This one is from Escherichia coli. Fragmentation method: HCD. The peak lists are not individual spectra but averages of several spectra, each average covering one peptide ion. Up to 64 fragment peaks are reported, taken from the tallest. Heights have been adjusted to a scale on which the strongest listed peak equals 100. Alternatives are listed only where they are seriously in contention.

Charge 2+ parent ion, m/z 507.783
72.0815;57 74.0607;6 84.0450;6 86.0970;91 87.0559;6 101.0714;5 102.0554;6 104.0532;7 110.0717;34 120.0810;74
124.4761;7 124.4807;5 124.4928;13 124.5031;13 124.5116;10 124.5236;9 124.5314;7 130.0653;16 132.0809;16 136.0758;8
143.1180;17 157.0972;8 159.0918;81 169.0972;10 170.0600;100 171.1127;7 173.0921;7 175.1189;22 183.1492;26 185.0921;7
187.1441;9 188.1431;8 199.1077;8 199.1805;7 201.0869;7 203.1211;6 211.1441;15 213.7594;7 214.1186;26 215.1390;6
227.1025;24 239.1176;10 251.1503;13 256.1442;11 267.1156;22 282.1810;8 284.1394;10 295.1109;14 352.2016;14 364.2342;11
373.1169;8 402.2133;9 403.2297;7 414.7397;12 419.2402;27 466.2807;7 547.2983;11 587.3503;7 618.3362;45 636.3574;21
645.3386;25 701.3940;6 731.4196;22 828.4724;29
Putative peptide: AELNALVER
Confidence: 95%
PTMs: none
Matched intensity: 19%
Cleavages seen: 5 of 8
Protein's organism: Escherichia coli
Order taken from the database: A1-E2, A5-L6, V7-E8
Peak annotations:
* 175.1189 = y1
* 403.2297 = y3
* 587.3503 = y5
* 701.3940 = y6
* 201.0869 = b2
* 173.0921 = a2
* 72.0815 = immonium V
* 84.0450 = immonium E-H2O
* 86.0970 = immonium L/I
* 87.0559 = immonium N
* 102.0554 = immonium E
Further peaks fit a co-eluting peptide: WPLAQPFR [z=2] - b2 284.1394, y3 419.2402, y4 547.2983, y5 618.3362, y6 731.4196, y7 828.4724